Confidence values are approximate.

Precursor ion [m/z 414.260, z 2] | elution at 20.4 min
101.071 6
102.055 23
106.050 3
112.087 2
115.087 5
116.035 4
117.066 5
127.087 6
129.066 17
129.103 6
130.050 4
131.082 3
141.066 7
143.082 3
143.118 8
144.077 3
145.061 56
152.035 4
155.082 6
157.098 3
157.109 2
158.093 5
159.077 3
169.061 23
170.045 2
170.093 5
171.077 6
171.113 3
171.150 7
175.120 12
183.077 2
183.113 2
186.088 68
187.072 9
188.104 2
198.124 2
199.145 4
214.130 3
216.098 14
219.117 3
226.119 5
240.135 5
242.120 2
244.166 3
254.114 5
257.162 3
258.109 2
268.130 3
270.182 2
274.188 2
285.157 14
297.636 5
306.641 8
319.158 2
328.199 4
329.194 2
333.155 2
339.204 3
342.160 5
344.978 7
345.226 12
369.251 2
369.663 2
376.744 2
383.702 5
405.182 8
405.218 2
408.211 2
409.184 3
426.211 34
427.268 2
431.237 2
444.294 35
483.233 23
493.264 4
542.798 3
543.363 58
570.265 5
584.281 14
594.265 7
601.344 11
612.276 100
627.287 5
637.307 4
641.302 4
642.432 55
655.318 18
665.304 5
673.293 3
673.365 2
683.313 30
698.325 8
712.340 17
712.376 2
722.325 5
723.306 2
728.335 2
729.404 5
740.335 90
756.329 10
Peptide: GQVVVAVR
Certainty: 0.99
Other possibilities: none close
Mods: none
Elemental formula: C36H66N12O10
Calculated monoisotopic mass: 826.5025 Da
Bonds covered: 6 of 7
Protein match: Dermatopontin (DPT, A0A8C8XM89)
Position in protein: 53-60
Peptide ends: one end was not made by the enzyme
Order not fixed by the main ion series: G1-Q2
Fragment ions: Imm-Q 101.071, Imm-R-NH3 112.087, y1-H2O 157.109, a2 158.093, b2-NH3 169.061, y1 175.120, b2 186.088, a3 257.162, b3-NH3 268.130, internal VVA 270.182, y2 274.188, b3 285.157, y3-NH3 328.199, y3 345.226, internal VVVA 369.251, y4-NH3 427.268, y4 444.294, y5 543.363, y6 642.432

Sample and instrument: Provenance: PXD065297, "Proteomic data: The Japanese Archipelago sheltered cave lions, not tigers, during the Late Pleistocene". Modern bone powder (20 mg) incubated in 50 mM ammonium bicarbonate at 65 °C, BCA-quantified, 20 µg digested overnight with trypsin, C18 StageTip cleanup; nanoLC C18 15 cm column, 77-min gradient, Orbitrap DDA. Sample conditions: organism: Panthera leo; material: bone; setting: modern museum specimen; extract: ammonium bicarbonate extraction, trypsin digestion. The protease here was trypsin. For these measurements the instrument was Orbitrap Exploris 480 and fragmentation was done by HCD.